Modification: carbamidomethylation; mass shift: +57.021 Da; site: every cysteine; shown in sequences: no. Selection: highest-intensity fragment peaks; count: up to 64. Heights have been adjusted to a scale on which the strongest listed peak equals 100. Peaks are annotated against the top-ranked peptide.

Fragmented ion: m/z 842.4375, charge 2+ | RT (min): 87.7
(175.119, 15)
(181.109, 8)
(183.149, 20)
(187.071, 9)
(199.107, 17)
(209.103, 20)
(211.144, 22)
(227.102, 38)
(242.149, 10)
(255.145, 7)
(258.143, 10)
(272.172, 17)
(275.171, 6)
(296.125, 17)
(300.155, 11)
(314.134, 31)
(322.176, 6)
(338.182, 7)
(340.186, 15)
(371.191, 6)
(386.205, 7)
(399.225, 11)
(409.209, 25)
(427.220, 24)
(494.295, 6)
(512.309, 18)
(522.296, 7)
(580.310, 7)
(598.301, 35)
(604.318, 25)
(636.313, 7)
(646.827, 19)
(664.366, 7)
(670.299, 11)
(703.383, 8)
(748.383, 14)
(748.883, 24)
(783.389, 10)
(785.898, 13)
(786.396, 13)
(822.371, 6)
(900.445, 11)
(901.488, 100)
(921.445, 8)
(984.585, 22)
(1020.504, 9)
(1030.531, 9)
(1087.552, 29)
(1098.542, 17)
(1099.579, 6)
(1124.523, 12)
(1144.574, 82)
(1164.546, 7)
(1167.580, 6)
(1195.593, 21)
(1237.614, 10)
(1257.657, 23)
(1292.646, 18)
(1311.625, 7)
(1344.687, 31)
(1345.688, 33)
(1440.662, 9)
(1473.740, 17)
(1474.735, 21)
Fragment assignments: 175.119 -> y1, 272.172 -> y2, 604.318 -> y5, 703.383 -> y6, 901.488 -> y8, 1030.531 -> y9, 1087.552 -> y10, 1144.574 -> y11, 1257.657 -> y12, 1344.687 -> y13, 1473.740 -> y14, 785.898 -> y15^2, 211.144 -> b2, 340.186 -> b3, 427.220 -> b4, 783.389 -> b8, 255.145 -> y2-NH3, 322.176 -> b3-H2O, 409.209 -> b4-H2O, 522.296 -> b5-H2O, 183.149 -> a2, 399.225 -> a4, 187.071 -> GE internal, 199.107 -> PT internal, 227.102 -> PE internal, 258.143 -> SLG internal, 296.125 -> PES-H2O internal, 314.134 -> PES internal, 786.396 -> y15^2 isotope, 1345.688 -> y13 isotope, 1474.735 -> y14 isotope
Best match: LPESLGGEPTVGFQPR
Conf.: 99%
PTMs: none
Formula: C75H118N20O24
Share of listed intensity explained: 64%
Protein: LexA repressor (lexA, Q5LRH4)
Species: Ruegeria pomeroyi
Residues whose order the peaks leave open: P9-T10, G12-Q14

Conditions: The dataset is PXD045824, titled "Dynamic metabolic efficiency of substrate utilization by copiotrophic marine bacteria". The study covers Alteromonas macleodii and Ruegeria pomeroyi DSS-3. The sample: strain: DSS-3; material: cells; medium: acetate. Proteolysis was carried out with trypsin. Spectra were acquired on Orbitrap Fusion.